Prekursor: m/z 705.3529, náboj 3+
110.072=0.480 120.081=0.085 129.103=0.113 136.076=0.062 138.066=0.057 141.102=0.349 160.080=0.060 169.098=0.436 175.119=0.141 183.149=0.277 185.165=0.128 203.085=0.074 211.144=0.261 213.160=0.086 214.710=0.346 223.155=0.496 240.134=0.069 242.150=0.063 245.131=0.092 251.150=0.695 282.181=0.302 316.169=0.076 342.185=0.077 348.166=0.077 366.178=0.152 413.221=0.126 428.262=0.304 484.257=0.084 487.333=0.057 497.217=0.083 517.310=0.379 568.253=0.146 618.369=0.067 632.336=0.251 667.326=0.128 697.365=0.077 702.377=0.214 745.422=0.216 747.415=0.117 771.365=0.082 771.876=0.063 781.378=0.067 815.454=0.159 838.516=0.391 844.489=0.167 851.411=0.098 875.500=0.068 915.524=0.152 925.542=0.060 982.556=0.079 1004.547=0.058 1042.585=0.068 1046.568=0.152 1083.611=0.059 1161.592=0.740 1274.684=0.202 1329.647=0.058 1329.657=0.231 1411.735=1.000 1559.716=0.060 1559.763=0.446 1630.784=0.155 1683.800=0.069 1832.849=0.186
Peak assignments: -
Candidates: not identified
Precursor neutral mass: 2113.037 Da

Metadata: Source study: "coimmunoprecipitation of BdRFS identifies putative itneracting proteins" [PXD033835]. Sample organism: Brachypodium distachyon. The sample: material: leaf; health: healthy; extract: co-immunoprecipitation eluate, in-gel trypsin digest. Protease used: trypsin. Analysis was carried out on Q Exactive HF. Fragments with a clear isotope pattern were recalculated as singly charged ions.